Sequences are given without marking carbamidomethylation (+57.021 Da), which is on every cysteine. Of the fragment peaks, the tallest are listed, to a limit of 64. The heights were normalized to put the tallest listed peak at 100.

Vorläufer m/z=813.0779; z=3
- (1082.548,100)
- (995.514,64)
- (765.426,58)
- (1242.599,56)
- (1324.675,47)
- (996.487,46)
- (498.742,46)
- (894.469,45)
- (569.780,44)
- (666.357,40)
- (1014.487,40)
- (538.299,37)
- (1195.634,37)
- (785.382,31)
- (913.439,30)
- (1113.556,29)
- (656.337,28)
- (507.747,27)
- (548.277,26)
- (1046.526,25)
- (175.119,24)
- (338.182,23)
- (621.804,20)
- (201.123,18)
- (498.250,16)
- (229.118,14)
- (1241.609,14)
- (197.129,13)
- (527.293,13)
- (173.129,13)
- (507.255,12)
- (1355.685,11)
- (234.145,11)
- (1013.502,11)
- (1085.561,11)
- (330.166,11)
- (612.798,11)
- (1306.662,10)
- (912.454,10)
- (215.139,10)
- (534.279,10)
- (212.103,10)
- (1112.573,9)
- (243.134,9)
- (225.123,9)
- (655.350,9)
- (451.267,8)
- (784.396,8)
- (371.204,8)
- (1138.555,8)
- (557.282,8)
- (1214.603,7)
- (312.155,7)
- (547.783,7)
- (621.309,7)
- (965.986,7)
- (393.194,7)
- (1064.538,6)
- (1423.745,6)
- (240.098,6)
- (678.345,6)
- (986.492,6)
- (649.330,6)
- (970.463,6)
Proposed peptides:
* RQ[Deamidated]QLEEQTVELSTEVQSLYR - 0.50
* RQQ[Deamidated]LEEQTVELSTEVQSLYR - 0.50
Positional isomers that this scan does not fully resolve.
Source protein: DNA repair protein RAD50 (RAD50, Q92878)
Residues: 884-903
Interpreted peaks (best match):
- (1082.548,100) "y9"
- (995.514,64) "y8"
- (765.426,58) "y6"
- (1242.599,56) "b10"
- (1324.675,47) "y11"
- (996.487,46) "none"
- (498.742,46) "b8-18^2"
- (894.469,45) "y7"
- (569.780,44) "none"
- (666.357,40) "y5"
- (1014.487,40) "b8"
- (538.299,37) "y4"
- (1195.634,37) "y10"
- (785.382,31) "b6"
- (913.439,30) "b7"
- (1113.556,29) "b9"
- (656.337,28) "b5"
- (507.747,27) "b8^2"
- (548.277,26) "b9-18^2"
- (1046.526,25) "none"
- (175.119,24) "y1"
- (338.182,23) "y2"
- (621.804,20) "b10^2"
- (201.123,18) "internal-TV"
- (498.250,16) "none"
- (229.118,14) "internal-VE"
- (1241.609,14) "none"
- (197.129,13) "none"
- (527.293,13) "b4"
- (173.129,13) "internal-TV-28"
- (507.255,12) "none"
- (1355.685,11) "b11"
- (234.145,11) "none"
- (1013.502,11) "none"
- (1085.561,11) "a9"
- (330.166,11) "internal-TVE"
- (612.798,11) "b10-18^2"
- (1306.662,10) "y11-18"
- (912.454,10) "none"
- (215.139,10) "internal-LE-28"
- (534.279,10) "none"
- (212.103,10) "none"
- (1112.573,9) "none"
- (243.134,9) "internal-LE"
- (225.123,9) "internal-LE-18"
- (655.350,9) "none"
- (451.267,8) "y3"
- (784.396,8) "none"
- (371.204,8) "none"
- (1138.555,8) "none"
- (557.282,8) "b9^2"
- (1214.603,7) "a10"
- (312.155,7) "internal-TVE-18"
- (547.783,7) "none"
- (621.309,7) "none"
- (965.986,7) "none"
- (393.194,7) "b6^2"
- (1064.538,6) "y9-18"
- (1423.745,6) "y12"
- (240.098,6) "none"
- (678.345,6) "b11^2"
- (986.492,6) "a8"
- (649.330,6) "y5-17"
- (970.463,6) "none"

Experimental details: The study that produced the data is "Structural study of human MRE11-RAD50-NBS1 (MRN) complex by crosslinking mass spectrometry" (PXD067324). The material is from Homo sapiens. Experimental condition: material: purified recombinant MRN complex with ATM and DNA; strain: Expi293F (expression host); treatment: BS3 crosslinking with 80 bp dsDNA, ATP and ATM; extract: in-gel trypsin digest. The digestion used trypsin. The instrument in this experiment was Orbitrap Exploris 480. Fragment m/z values are singly charged equivalents where a charge could be assigned, and as recorded otherwise.